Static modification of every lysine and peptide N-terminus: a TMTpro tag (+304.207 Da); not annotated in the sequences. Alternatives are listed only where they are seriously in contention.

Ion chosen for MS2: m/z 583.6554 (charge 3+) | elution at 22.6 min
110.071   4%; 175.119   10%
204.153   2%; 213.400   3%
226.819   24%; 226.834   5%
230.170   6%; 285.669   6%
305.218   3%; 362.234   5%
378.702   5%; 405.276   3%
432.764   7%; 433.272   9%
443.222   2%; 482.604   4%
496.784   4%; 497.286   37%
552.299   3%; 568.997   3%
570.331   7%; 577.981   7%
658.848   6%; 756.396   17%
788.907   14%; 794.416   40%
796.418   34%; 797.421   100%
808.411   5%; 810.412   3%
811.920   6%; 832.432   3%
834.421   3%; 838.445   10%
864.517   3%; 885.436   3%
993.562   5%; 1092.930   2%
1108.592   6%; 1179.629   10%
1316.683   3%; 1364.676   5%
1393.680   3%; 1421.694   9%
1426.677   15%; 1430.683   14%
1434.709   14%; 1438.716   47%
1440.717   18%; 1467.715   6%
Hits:
1. GAHADEQKER (confident)
Modifications: only the fixed ones
Chemical formula: C61[13C]14H123N19[15N]4O24
Share of listed intensity explained: 27%
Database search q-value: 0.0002
Interpreted peaks: immonium H (110.071), y1 (175.119), b3(2+) (285.669), b1 (362.234), b5(2+) (378.702), a2 (405.276), y4(2+) (432.764), b2 (433.272), b6(2+) (443.222), y5(2+) (497.286), b3 (570.331), p-17(3+) (577.981), y8(2+) (658.848), b5 (756.396), y4 (864.517), b6 (885.436), y5 (993.562), y6 (1108.592), y7 (1179.629), y8 (1316.683)

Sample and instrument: Enzyme: trypsin. Run on Orbitrap Fusion Lumos.